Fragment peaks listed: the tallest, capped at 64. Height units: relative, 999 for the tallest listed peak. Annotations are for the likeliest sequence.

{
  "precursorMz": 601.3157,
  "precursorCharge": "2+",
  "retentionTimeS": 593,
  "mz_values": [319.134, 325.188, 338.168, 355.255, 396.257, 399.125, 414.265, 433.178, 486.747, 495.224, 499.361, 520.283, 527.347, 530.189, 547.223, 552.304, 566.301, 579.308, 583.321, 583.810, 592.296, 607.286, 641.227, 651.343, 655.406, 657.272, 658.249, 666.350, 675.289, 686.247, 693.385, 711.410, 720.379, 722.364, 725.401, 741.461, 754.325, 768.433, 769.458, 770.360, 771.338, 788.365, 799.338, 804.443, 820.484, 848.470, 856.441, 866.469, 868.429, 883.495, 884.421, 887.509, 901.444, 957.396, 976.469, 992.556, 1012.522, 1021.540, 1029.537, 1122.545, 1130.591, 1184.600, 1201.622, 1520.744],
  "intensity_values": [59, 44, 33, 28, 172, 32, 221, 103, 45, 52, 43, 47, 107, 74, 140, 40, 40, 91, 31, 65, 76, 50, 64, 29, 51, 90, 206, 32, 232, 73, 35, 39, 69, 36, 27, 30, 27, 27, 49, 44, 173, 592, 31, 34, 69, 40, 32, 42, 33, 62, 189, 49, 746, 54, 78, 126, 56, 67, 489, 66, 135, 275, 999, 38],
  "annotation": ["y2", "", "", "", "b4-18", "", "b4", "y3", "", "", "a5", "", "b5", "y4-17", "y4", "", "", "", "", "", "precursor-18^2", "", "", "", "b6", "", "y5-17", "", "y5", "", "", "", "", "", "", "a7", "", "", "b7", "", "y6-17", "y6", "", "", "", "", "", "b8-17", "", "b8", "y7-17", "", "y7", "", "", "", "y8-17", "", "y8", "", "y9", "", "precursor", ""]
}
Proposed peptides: {"ATKLIQNNHY": "99%"}
Elemental formula: C53H84N16O16; Monoisotopic mass: 1200.6251 Da; Error: -6.9 ppm; Cleavages seen: 8 of 9; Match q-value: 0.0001; Order taken from the database: H9-Y10

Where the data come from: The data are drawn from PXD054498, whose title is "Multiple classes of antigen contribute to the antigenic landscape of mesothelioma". Organism(s): Homo sapiens. The sample: material: pleural effusion cells; clinical group: epithelioid malignant pleural mesothelioma; extract: HLA class I peptides (W6/32 immunoprecipitation). Undigested sample; no protease applied. MS instrument: Bruker Daltonics timsTOF series.